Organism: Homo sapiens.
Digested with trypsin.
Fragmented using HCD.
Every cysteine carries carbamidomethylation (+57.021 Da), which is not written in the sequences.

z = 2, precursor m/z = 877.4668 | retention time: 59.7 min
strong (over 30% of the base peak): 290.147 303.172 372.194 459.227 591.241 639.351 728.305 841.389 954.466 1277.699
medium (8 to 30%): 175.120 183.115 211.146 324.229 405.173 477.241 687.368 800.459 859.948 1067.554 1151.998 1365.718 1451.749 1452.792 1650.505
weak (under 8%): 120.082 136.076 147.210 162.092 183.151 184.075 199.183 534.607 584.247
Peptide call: (+42.01)-FLSSPLLILHGEDDR
ID confidence: 99%
PTMs: acetylation on the N-terminus
Formula: C79H124N20O25
Organism: Homo sapiens
Observed mass: 1752.919 Da
Ions assigned:
imm. F 120.082
a1 162.092
y1 175.120
int. PL-CO 183.151
int. PL 211.146
y2 290.147
b2 303.172
int. PLL 324.229
b3-H2O 372.194
y3 405.173
b4-H2O 459.227
b4 477.241
y5 591.241
y11^2 639.351
b6 687.368
y6 728.305
b7 800.459
y7 841.389
y8 954.466
y9 1067.554
y11 1277.699
y13 1451.749